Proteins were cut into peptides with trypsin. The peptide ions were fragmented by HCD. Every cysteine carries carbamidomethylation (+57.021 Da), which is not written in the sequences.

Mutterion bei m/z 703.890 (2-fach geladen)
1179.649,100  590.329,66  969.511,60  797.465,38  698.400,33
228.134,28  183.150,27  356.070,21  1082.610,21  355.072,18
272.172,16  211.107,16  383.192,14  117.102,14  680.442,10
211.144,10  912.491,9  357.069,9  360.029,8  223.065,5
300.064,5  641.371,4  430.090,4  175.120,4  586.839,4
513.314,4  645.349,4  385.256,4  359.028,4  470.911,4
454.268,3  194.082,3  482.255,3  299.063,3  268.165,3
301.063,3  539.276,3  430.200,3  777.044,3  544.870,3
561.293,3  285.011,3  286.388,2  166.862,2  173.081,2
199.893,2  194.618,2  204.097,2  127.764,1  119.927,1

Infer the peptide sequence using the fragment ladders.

The precursor ion (m/z 703.890, charge 2+) has a neutral mass of 1405.765 Da.

y series, read from the C-terminus, starting from water plus a proton (19.018):
y1 175.120: +156.102 = R
y2 272.172: +97.052 = P
y3 385.256: +113.084 = L/I
y4 513.314: +128.058 = Q
y5 641.371: +128.057 = Q
y6 698.400: +57.029 = G
y7 797.465: +99.065 = V
y8 912.491: +115.026 = D
y9 969.511: +57.020 = G
y11 1179.649: +210.138 = a gap that may be L/I + P (this step gives no order)
The whole peptide (MH+) lies 227.12 above the last y ion, matching a gap that may be A + R, or L/I + N, or Q + V (this step gives no order)

Together the steps give [227.12 Da][210.138 Da]GDVGQQLPR, with each open stretch written as its mass. Read L as L or I.

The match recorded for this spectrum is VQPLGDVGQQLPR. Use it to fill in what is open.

227.12 = VQ (calculated 227.127)
210.138 = PL (calculated 210.137)
Whole peptide: calculated 1405.768 Da, measured 1405.765.

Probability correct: 0.99
Interpreted peaks:
1179.649: y11
590.329: y11 2+
969.511: y9
797.465: y7
698.400: y6
228.134: b2
183.150: int(PL-CO)
272.172: y2
211.107: b2-NH3
383.192: int(PLGD)
211.144: int(PL)
912.491: y8
641.371: y5
175.120: y1
513.314: y4
645.349: y12-H2O 2+
385.256: y3
268.165: int(PLG)